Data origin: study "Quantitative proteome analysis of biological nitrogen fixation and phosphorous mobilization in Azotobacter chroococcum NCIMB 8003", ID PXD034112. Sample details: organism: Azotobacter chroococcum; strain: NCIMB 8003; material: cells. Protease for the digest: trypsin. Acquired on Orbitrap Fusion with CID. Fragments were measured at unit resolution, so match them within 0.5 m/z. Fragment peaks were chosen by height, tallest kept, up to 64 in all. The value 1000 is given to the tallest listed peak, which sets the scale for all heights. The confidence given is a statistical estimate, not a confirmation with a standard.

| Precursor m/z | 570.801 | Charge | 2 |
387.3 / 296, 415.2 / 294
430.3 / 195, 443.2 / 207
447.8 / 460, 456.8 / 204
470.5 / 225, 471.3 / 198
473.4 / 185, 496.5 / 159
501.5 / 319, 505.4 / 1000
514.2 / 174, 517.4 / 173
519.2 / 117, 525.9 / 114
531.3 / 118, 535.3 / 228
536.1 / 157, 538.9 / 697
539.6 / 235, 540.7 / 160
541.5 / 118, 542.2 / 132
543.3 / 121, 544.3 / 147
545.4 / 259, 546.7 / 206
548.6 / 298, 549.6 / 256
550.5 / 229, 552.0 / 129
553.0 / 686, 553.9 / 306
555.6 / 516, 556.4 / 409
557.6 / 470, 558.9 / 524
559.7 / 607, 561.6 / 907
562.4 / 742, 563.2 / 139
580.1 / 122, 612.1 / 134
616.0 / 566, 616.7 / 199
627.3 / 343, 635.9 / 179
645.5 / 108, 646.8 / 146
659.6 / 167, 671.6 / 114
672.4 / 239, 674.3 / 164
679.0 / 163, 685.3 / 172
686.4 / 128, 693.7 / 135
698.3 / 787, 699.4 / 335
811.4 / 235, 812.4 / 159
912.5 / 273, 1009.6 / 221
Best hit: MPTLAAM(+15.99)VYK
Reliability: likely, 75%
Also possible: MPTIAAM(+15.99)VYK [long shot, 20%]
Mass alone cannot separate the I and L versions.
Assignments under the best match: 627.3 (y5); 698.3 (y6); 811.4 (y7); 912.5 (y8); 456.8 (y8++); 1009.6 (y9); 505.4 (y9++); 443.2 (b4); 514.2 (b5); 415.2 (a4); 561.6 (precursor-H2O++); 699.4 (y6 iso1); 812.4 (y7 iso1)